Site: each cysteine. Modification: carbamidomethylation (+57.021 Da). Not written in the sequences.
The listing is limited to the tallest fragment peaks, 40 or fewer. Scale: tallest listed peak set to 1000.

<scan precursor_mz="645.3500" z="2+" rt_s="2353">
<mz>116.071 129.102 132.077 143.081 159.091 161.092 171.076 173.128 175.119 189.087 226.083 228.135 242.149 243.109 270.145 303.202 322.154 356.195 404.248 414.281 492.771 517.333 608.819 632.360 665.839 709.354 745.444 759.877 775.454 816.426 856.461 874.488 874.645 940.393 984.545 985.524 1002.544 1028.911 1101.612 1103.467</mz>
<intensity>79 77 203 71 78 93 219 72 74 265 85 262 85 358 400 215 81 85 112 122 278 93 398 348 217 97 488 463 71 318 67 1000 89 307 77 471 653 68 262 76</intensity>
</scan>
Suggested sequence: STVQEIDLTGVK
Certainty: confident, 99%
Mods: none; Monoisotopic mass: 1288.6874 Da; Error: -1.5 ppm; Intensity explained: 59%; Backbone bonds with an ion: 8 of 11; Source protein: Isochorismatase domain-containing protein 1 (ISOC1, Q96CN7); Protein positions: 166-177; Residues whose order the peaks leave open: S1-T2, G10-K12
Annotated peaks:
303.202	y3
404.248	y4
517.333	y5
632.360	y6
745.444	y7
874.488	y8
1002.544	y9
1101.612	y10
189.087	b2
129.102	y1-H2O
985.524	y9-NH3
492.771	y9-H2O 2+
171.076	b2-H2O
270.145	b3-H2O
161.092	a2
228.135	internal VQ

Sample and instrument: The sample is from Homo sapiens. The fragments were produced by HCD.